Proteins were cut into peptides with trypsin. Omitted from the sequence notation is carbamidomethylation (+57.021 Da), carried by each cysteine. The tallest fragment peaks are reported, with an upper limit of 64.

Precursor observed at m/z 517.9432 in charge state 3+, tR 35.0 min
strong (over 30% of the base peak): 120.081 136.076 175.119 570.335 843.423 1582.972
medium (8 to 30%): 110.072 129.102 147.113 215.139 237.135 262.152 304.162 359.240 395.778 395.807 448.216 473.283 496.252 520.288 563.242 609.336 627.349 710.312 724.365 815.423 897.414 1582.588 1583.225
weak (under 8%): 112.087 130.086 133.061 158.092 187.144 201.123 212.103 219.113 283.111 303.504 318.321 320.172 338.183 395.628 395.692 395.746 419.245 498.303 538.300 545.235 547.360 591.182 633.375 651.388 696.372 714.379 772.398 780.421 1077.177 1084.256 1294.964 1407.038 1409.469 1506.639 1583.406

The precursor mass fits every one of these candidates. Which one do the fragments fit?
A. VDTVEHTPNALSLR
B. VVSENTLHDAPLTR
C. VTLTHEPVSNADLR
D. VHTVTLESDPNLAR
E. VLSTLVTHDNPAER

(D)

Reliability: very high, 99%
What each peak is: 570.335 = y5, 175.119 = y1, 110.072 = H immonium, 520.288 = b5-H2O, 237.135 = b2, 473.283 = y4, 359.240 = y3, 633.375 = b6-H2O, 338.183 = b3, 158.092 = y1-NH3, 112.087 = R-NH3 immonium, 419.245 = b4-H2O, 780.421 = b7, 320.172 = b3-H2O, 772.398 = y7, 538.300 = b5, 651.388 = b6
Looks chimeric with: VRELESEFDGESR, charge 3, m/z 518.25; its peaks: 262.152 = y2, 448.216 = y4, 498.303 = b4, 563.242 = y5, 627.349 = b5, 710.312 = y6, 714.379 = b6, 843.423 = b7